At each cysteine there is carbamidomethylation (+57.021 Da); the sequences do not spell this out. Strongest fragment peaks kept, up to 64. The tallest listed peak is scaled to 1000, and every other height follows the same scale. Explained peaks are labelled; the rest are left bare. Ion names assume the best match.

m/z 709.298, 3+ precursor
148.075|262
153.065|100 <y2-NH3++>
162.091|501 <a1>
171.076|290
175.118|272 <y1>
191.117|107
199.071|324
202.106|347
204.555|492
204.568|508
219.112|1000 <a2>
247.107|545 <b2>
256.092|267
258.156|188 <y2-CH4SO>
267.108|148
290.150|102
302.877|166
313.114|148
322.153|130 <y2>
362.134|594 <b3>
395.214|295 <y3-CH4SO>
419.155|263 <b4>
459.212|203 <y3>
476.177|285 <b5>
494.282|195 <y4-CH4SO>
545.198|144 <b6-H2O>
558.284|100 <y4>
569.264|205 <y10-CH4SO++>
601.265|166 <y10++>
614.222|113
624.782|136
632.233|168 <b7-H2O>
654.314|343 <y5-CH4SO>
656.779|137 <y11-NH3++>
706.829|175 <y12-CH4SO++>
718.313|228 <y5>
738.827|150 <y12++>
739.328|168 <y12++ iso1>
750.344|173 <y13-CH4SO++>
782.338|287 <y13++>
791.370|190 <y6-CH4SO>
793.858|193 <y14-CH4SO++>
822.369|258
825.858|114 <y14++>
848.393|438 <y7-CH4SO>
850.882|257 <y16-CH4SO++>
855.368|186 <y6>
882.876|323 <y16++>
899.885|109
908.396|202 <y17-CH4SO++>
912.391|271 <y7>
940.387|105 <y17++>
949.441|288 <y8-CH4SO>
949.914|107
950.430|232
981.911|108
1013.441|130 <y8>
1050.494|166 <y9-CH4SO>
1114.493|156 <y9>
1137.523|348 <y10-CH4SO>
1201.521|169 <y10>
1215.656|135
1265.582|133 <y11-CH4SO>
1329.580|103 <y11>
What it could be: {"[+26.0157]-YGDGGSSFQSTTGHCVHM[+15.9949]R": 0.80, "another sequence or form": 0.20}
Measured neutral mass: 2124.872 Da

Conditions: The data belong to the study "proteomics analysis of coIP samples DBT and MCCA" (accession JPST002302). The sample was prepared from Mus musculus. Sample details: genotype: wild type; treatment: anti-MCCA antibody pull-down. Protease for the digest: trypsin. These are HCD spectra acquired on Q Exactive.